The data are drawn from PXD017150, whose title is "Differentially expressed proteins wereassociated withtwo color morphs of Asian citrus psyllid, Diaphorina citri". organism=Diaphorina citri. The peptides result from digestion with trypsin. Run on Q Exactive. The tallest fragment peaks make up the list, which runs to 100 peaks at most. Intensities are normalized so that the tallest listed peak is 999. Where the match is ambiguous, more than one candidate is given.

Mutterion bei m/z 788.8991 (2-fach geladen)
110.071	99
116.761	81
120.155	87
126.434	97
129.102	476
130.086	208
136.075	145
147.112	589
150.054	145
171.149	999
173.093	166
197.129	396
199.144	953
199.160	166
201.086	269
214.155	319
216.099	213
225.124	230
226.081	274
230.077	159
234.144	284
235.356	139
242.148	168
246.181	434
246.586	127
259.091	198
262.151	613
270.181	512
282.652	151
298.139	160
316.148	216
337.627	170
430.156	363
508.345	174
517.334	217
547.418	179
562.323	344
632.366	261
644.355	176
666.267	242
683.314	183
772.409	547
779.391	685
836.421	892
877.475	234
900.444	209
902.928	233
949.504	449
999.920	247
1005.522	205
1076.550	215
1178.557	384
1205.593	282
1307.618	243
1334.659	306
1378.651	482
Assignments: 147.112 [y1 +K] | 246.181 [y2 +V] | 517.334 [y5 +SAI] | 632.366 [y6 +D] | 779.391 [y7 +M(ox)] | 836.421 [y8 +G] | 949.504 [y9 +L] | 1178.557 [y11 +ND] | 1307.618 [y12 +E] | 1378.651 [y13 +A] | 199.144 [b2 +VV] | 270.181 [b3 +A] | 129.102 [y1-H2O] | 130.086 [y1-NH3] | 171.149 [a2] | 173.093 [AE-CO internal] | 201.086 [AE internal] | 230.077 [ND internal] | 430.156 [AEND internal]
Leading candidate: VVAENDLGM(ox)DSAIVK [0.99]
Mods: oxidation on M9; Molecular formula: C66H113N17O25S; Calculated monoisotopic mass: 1575.7814 Da; Precursor error: +1.4 ppm; Bonds covered: 10 of 14; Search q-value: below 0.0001; From protein: Twitchin-like (LOC103512394, A0A1S4EFF8); Measured neutral mass: 1575.784 Da; Order taken from the database: N5-D6, S11-I13